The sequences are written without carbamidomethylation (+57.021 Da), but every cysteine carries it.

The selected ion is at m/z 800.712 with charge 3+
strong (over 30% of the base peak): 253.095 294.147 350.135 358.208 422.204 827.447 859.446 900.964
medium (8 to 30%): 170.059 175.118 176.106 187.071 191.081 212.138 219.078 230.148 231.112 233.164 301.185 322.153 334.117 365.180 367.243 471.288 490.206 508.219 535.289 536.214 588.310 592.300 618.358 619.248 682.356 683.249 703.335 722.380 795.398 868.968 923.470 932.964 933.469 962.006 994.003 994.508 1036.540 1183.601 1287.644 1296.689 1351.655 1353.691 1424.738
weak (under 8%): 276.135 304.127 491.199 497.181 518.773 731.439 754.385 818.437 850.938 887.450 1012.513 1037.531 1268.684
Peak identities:
294.147: y2 +M[Oxidation]K
365.180: y3 +A
422.204: y4 +G
535.289: y5 +L
682.356: y6 +F
1351.655: y13
754.385: y14(2+) +R
859.446: y16(2+) +PL
932.964: y17(2+) +M[Oxidation]
187.071: b2 +AD
350.135: b3 +Y
536.214: b4 +W
683.249: b5 +M[Oxidation]
230.148: y2-CH4SO
276.135: y2-H2O
301.185: y3-CH4SO
358.208: y4-CH4SO
471.288: y5-CH4SO
618.358: y6-CH4SO
731.439: y7-CH4SO
722.380: y14-CH4SO(2+)
827.447: y16-CH4SO(2+)
850.938: y16-NH3(2+)
900.964: y17-CH4SO(2+)
619.248: b5-CH4SO
508.219: a4
367.243: internal PLR
497.181: internal YWM[Oxidation]
933.469: y17(2+) iso1
Candidate: ADYWM[Oxidation]PLRPESDGALFLGAM[Oxidation]K
How sure: 99%
Formula: C108H162N26O32S2
Monoisotopic mass: 2399.1290 Da
Neutral mass: 2399.114 Da

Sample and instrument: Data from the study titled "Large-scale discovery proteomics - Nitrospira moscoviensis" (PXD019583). Derived from Nitrospira moscoviensis. Protease: trypsin. The mass spectrometer used for acquisition was Q Exactive.